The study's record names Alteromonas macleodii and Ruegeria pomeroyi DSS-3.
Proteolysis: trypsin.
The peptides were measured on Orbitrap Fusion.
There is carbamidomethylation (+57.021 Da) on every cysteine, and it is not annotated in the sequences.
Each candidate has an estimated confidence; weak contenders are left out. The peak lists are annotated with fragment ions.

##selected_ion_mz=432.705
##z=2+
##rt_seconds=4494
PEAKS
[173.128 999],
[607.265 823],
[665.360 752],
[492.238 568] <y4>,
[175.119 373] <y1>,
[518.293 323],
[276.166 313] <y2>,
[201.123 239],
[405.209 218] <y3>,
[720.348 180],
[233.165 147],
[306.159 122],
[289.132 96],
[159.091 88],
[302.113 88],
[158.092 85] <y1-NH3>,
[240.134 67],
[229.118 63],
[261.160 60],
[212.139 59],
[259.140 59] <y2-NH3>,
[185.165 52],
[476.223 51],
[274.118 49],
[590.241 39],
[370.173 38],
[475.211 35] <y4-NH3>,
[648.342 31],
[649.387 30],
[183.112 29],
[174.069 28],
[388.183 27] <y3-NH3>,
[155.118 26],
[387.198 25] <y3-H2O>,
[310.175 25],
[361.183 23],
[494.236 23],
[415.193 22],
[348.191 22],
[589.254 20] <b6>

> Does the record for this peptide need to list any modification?
No modification to report.

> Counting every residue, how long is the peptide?
It has 8 residues.

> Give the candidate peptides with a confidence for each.
#1 ESGVSETR [95%]

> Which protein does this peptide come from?
Deoxyribodipyrimidine photo-lyase (HW564_11055, A0A850LI58, Ruegeria pomeroyi), residues 2 to 9.